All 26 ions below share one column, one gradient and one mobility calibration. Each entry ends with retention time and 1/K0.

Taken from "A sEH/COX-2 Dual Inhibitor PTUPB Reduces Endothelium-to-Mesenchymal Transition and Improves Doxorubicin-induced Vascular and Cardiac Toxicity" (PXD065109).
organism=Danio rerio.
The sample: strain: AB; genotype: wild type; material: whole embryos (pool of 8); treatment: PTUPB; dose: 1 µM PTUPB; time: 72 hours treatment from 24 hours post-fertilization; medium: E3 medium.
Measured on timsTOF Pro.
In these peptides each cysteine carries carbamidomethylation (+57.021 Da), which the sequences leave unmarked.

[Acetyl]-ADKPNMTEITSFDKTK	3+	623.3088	62.7	0.884
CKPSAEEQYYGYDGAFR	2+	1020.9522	63.6	1.123
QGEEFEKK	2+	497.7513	16.2	0.787
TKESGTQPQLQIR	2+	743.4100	25.9	0.971
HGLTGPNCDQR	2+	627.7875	18.7	0.871
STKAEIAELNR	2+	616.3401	24.9	0.899
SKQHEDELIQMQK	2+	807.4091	25.2	1.006
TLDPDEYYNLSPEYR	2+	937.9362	56.4	1.076
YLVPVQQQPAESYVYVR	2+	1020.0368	61.0	1.152
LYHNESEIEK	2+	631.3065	20.9	0.913
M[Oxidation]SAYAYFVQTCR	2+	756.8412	56.8	0.981
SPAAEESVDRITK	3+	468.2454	25.0	0.754
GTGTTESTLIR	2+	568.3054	26.3	0.851
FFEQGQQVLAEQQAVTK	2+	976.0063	55.3	1.116
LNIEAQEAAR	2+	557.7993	26.5	0.842
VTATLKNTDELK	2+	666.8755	25.4	0.946
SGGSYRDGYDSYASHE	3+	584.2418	23.6	0.754
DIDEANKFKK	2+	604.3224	21.3	0.889
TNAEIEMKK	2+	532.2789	20.4	0.832
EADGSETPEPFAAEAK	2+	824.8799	45.0	1.005
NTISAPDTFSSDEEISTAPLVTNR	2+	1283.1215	57.0	1.248
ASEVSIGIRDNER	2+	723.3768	27.1	0.998
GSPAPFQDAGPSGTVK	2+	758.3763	46.5	0.964
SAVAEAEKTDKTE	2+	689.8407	18.7	0.942
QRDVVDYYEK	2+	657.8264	25.5	0.929
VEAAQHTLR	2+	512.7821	18.8	0.842